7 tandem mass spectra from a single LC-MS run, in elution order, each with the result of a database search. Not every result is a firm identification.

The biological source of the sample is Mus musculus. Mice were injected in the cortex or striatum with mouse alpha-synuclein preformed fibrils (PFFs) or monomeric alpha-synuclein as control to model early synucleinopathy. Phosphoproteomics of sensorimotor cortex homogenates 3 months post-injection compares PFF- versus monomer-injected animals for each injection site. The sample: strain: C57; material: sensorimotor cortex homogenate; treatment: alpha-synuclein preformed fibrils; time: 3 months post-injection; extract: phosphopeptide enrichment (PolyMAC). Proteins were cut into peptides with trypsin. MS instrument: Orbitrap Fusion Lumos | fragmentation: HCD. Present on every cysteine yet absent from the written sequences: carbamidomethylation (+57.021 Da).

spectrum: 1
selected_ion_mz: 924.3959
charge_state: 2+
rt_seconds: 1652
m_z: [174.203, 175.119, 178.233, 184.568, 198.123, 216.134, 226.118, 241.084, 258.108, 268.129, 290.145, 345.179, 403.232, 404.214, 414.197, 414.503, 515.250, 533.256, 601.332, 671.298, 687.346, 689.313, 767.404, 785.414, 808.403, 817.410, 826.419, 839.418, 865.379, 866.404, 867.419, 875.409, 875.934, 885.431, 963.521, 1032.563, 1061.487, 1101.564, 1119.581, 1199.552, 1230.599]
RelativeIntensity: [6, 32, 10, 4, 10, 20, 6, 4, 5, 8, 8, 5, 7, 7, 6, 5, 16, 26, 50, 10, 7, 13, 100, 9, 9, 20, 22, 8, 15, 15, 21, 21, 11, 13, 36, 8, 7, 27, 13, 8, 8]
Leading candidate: TSSKESS[Phospho]PVPS[Phospho]PTLDR
Conf.: 0.85
Lower-ranked matches: TSSKES[Phospho]SPVPS[Phospho]PTLDR [0.15]
Theoretical neutral mass: 1846.7751 Da; Precursor mass error: +1.2 ppm; Intensity explained: 60%; Cleavages seen: 7 of 15
Peak assignments under the best match: 767.404: y7-98; 601.332: y5; 963.521: y9-98; 175.119: y1; 533.256: b5; 875.409: p-98(2+); 216.134: SK internal; 515.250: b5-18; 865.379: y7; 689.313: b7-98; 885.431: b9-98; 198.123: SK-18 internal; 290.145: y2; 404.214: b4; 403.232: y3; 258.108: b3-18; 345.179: SKE internal

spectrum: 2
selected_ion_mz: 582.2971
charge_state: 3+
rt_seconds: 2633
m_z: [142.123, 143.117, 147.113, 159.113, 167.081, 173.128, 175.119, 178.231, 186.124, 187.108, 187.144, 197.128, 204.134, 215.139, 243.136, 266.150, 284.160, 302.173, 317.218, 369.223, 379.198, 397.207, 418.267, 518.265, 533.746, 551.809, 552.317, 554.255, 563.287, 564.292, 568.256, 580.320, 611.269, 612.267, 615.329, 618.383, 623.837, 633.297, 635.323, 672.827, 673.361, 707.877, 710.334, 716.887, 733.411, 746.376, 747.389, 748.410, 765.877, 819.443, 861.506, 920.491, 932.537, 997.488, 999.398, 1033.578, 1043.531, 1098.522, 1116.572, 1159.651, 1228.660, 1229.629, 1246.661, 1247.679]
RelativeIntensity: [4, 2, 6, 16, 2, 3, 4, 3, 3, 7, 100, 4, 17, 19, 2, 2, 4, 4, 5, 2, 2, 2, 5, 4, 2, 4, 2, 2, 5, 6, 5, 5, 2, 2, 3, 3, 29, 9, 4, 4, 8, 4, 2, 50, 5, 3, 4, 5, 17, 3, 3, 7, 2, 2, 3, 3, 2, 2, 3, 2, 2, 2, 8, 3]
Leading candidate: TISVSGS[Phospho]TAKDTVTIGK
Conf.: 0.85
Lower-ranked matches: TISVSGST[Phospho]AKDTVTIGK [0.10]
Theoretical neutral mass: 1743.8656 Da; Precursor mass error: +2.2 ppm; Intensity explained: 71%; Cleavages seen: 11 of 16
Peak assignments under the best match: 187.144: a2; 716.887: y15-98(2+); 623.837: y13-98(2+); 215.139: b2; 204.134: y2; 765.877: y15(2+); 159.113: y3(2+); 1246.661: y13-98; 187.108: y2-17; 147.113: y1; 317.218: y3; 418.267: y4; 580.320: y12-98(2+); 733.411: y7; 672.827: y13(2+); 551.809: y11-98(2+); 197.128: b2-18; 284.160: b3-18; 302.173: b3; 186.124: y2-18; 615.329: b13-98(2+); 861.506: y8; 618.383: y6; 1229.629: b13-98; 932.537: y9

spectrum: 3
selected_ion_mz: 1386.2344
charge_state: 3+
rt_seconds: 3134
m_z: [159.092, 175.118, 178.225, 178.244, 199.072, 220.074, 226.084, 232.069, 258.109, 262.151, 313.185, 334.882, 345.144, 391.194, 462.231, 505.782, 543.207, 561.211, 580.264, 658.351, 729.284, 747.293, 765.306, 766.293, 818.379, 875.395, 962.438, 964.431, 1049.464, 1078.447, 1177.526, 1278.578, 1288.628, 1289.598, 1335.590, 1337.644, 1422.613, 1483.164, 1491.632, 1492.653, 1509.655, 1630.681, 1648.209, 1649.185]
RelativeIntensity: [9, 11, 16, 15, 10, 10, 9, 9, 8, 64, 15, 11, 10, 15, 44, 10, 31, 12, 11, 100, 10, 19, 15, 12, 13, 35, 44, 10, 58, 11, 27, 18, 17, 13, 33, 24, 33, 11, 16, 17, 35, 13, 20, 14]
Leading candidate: TSSSSEWPSEPS[Phospho]KGNSLDSDECSLSSGTQSSGCPVAESR
Conf.: 0.25
Lower-ranked matches: TSSSSEWPSEPSKGNS[Phospho]LDSDECSLSSGTQSSGCPVAESR [0.25]; TSSSSEWPSEPSKGNSLDS[Phospho]DECSLSSGTQSSGCPVAESR [0.15]; TSSSSEWPS[Phospho]EPSKGNSLDSDECSLSSGTQSSGCPVAESR [0.10]
Peak assignments under the best match: 658.351: y6; 262.151: y2; 1049.464: y10; 462.231: y4; 962.438: y9; 875.395: y8; 1509.655: y15; 1335.590: y13; 1422.613: y14; 1177.526: y11; 747.293: b7-18; 1278.578: y12; 1492.653: y15-17; 1491.632: y28(2+); 391.194: y3; 765.306: b7; 818.379: y7; 1630.681: b16-98; 561.211: b6-18; 175.118: y1; 1078.447: b10; 580.264: y11-18(2+); 345.144: b4-18; 159.092: immonium W; 258.109: b3-18

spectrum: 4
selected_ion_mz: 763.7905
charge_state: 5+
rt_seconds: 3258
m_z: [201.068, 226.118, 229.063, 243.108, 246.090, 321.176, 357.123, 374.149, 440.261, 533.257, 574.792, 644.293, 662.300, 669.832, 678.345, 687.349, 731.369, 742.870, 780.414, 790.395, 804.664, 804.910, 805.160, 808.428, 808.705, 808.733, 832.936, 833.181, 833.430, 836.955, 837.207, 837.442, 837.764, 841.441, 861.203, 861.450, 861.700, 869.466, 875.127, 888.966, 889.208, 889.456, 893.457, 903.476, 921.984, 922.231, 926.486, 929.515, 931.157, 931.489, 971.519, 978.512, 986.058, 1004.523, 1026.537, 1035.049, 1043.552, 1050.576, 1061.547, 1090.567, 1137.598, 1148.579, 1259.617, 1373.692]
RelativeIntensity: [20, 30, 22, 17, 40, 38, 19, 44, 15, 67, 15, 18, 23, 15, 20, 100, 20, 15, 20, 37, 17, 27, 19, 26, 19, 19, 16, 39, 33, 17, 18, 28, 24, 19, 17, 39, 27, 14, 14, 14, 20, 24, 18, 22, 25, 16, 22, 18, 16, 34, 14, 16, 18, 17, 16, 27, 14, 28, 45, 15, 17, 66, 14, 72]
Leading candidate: MNQLLS[Phospho]RTPALSPQRPLTTQQPQSGTLKEPDSSK
Conf.: 0.85
Theoretical neutral mass: 3813.9085 Da; Precursor mass error: +2.0 ppm; Intensity explained: 53%; Cleavages seen: 14 of 33
Peak assignments: 687.349: y13(2+); 1373.692: y13; 533.257: y5; 1148.579: y11; 1061.547: y10; 374.149: b3; 246.090: b2; 321.176: y3; 790.395: y7; 931.489: y26(3+) iso1; 226.118: PQ internal; 808.428: y22(3+); 662.300: y6; 229.063: b2-17; 926.486: b8-98; 903.476: y8; 678.345: y13-18(2+); 357.123: b3-17; 644.293: y6-18; 1004.523: y9; 243.108: NQ internal; 931.157: y26(3+); 742.870: y14-17(2+); 574.792: y11(2+); 1090.567: y20-18(2+); 875.127: y24(3+); 1259.617: y12-17

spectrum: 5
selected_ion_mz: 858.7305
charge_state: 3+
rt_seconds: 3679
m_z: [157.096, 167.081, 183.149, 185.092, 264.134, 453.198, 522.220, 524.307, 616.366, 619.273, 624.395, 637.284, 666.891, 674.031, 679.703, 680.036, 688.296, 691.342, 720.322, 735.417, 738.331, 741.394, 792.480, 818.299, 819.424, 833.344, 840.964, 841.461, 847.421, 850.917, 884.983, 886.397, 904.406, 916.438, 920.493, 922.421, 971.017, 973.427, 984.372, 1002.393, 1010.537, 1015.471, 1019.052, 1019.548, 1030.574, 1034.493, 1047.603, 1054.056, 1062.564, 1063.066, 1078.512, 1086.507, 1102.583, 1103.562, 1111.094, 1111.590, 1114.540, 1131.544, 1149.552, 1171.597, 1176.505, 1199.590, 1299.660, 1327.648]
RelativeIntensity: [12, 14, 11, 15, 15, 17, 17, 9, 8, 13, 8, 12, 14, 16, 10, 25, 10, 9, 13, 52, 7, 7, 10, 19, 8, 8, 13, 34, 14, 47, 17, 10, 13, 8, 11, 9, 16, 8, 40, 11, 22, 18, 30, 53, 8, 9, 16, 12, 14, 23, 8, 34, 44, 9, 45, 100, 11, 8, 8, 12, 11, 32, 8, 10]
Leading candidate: LSELDDRADALQAGASQFET[Phospho]SAAK
Conf.: 0.40
Lower-ranked matches: LSELDDRADALQAGASQFETS[Phospho]AAK [0.40]; LSELDDRADALQAGAS[Phospho]QFETSAAK [0.05]
Peak assignments under the best match: 1086.507: b10; 1199.590: b11; 1015.471: b9; 1171.597: a11; 1327.648: b12; 688.296: y13(2+); 1299.660: a12; 833.344: y7; 1078.512: y11-98; 1149.552: y12-98

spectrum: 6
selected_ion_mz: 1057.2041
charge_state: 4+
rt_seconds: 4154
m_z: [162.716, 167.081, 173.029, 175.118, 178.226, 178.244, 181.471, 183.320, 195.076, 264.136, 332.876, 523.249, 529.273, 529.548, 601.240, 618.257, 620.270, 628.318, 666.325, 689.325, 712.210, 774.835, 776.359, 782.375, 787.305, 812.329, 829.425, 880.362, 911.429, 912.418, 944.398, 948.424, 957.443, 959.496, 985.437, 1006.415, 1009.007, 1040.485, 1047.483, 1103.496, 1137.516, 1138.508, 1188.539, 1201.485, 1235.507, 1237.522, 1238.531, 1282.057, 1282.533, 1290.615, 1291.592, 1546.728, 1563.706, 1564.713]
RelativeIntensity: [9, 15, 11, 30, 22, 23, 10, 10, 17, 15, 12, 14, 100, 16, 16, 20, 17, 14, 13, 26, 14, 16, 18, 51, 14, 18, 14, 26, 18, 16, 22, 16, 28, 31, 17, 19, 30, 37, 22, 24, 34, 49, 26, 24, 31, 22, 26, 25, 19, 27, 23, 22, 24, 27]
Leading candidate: ASQPS[Phospho]PPAQEAGYSTLAQSYTPDHPSELPEEPSS[Phospho]PQER
Conf.: 0.25
Lower-ranked matches: ASQPS[Phospho]PPAQEAGYSTLAQSYTPDHPSELPEEPS[Phospho]SPQER [0.10]; ASQPSPPAQEAGYSTLAQSYT[Phospho]PDHPSELPEEPSS[Phospho]PQER [0.05]
Peak assignments under the best match: 529.273: y4; 782.375: y7-98; 1040.485: y9-98; 1137.516: y30(3+); 1235.507: y10; 175.118: y1; 1564.713: y14-98 iso1; 880.362: y7; 1201.485: b12; 1563.706: y14-98; 1103.496: b12-98; 944.398: b9; 618.257: y10(2+); 911.429: y8-98

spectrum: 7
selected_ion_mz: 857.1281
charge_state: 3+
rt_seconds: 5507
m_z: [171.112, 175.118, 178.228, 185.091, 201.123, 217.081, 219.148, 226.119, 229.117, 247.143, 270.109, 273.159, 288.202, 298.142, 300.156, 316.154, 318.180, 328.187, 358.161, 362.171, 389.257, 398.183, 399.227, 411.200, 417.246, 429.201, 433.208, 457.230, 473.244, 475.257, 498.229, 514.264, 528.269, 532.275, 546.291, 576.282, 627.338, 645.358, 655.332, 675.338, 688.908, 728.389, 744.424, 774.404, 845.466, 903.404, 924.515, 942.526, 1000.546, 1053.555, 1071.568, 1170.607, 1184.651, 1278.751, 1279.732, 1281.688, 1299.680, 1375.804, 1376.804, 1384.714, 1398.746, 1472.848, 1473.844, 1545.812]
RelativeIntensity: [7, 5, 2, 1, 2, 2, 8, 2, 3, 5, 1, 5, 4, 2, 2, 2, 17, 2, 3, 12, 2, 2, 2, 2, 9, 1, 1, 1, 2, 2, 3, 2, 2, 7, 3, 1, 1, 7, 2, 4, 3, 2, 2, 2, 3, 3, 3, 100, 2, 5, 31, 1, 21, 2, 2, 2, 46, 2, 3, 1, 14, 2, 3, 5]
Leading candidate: ERET[Phospho]PPLPPPPPAANLLLLGPSGR
Conf.: 0.85
Theoretical neutral mass: 2568.3465 Da; Precursor mass error: +6.2 ppm; Intensity explained: 6%; Cleavages seen: 6 of 23
Peak assignments: 175.118: y1; 1376.804: y14 iso1; 903.404: b7; 498.229: b4-98; 1473.844: y15 iso1; 1375.804: y14; 473.244: y5; 1472.848: y15; 298.142: b5-98(2+); 1278.751: y13